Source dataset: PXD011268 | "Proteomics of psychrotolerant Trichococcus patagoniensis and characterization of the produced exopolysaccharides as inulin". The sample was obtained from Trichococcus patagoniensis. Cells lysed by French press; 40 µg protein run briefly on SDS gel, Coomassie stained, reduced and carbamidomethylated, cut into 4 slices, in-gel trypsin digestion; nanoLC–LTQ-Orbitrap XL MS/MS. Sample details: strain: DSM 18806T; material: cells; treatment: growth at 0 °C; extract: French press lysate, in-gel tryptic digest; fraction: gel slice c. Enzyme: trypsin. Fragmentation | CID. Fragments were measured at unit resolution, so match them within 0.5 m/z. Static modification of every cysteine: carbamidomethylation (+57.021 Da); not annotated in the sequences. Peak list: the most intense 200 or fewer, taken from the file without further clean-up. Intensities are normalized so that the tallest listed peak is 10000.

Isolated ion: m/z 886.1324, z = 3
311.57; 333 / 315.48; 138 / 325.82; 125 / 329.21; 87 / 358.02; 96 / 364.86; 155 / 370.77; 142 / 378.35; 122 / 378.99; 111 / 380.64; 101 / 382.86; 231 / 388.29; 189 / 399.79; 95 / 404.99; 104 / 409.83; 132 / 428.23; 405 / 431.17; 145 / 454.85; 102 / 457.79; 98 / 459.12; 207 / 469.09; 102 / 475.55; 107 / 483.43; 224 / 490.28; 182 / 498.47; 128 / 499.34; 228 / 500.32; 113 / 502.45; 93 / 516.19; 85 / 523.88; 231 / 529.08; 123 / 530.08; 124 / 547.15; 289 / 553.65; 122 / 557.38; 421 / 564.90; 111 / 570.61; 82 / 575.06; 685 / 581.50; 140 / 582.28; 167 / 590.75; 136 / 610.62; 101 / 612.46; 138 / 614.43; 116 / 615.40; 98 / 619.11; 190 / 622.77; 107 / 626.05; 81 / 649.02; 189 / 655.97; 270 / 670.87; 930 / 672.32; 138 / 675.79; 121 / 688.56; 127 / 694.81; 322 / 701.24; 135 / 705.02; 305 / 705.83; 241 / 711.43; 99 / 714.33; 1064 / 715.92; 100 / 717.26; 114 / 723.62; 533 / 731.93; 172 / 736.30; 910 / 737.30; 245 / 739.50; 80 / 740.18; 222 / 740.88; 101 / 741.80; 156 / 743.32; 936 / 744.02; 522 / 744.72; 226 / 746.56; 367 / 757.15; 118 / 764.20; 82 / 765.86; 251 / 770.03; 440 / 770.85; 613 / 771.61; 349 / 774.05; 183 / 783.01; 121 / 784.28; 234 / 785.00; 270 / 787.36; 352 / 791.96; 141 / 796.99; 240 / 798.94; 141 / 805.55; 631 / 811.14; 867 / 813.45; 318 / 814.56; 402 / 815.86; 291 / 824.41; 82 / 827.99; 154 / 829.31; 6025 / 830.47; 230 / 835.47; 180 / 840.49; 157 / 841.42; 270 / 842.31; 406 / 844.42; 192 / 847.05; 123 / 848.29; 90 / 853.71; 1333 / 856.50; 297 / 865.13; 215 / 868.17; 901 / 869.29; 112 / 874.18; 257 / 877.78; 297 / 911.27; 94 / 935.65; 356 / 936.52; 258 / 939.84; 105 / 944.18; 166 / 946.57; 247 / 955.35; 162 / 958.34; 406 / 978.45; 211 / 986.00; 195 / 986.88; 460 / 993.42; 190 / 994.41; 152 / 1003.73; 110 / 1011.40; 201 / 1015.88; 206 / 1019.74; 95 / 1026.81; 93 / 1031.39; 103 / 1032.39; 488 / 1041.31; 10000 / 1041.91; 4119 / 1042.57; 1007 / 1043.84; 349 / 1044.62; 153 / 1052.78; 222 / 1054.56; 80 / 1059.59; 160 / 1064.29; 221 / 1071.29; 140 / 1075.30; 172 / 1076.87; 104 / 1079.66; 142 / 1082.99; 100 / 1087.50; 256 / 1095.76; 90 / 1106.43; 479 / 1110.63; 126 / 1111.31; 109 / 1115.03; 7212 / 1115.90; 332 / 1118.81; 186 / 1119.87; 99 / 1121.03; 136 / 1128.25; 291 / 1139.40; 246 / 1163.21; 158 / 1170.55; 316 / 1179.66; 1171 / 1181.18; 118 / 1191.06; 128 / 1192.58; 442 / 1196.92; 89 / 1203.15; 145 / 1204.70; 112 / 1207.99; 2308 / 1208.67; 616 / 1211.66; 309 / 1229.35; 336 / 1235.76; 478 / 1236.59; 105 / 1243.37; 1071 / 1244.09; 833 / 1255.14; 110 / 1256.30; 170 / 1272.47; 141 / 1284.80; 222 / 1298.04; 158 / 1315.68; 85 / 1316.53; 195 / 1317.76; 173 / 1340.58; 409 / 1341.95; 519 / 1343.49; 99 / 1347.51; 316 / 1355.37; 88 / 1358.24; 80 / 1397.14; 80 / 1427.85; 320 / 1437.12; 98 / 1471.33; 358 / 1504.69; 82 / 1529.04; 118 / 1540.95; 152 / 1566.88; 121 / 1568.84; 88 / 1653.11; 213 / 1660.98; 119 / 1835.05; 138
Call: VAAGEFPDVTEISPDGNTIKVNQVR
Probability: 99%
Next best: none in contention
Modifications: none; Elemental formula: C115H186N32O40; Theoretical neutral mass: 2655.3504 Da; Mass error: +9.4 ppm; Explained intensity: 45%; Cleavages seen: 11 of 24; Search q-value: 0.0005; From protein: DNA polymerase III delta prime subunit (C8U37_11618, A0A2T5IFR9); Protein positions: 78-102; Organism: Trichococcus patagoniensis; Precursor neutral mass: 2655.375 Da; Order taken from the database: V1-A2, P7-D8, V9-E11, P14-T18, K20-R25
Interpreted peaks: 428.23: b5, 575.06: b6, 670.87: y12++, 714.33: y13++, 743.32: y6, 770.85: y14++, 787.36: b8, 829.31: y23+++, 856.50: y7, 868.17: b9-H2O, 869.29: b9-H2O 13C, 935.65: y17++, 1041.31: y19++, 1115.03: y20++, 1179.66: y21++, 1207.99: y22++, 1229.35: b12, 1244.09: y23++, 1340.58: y12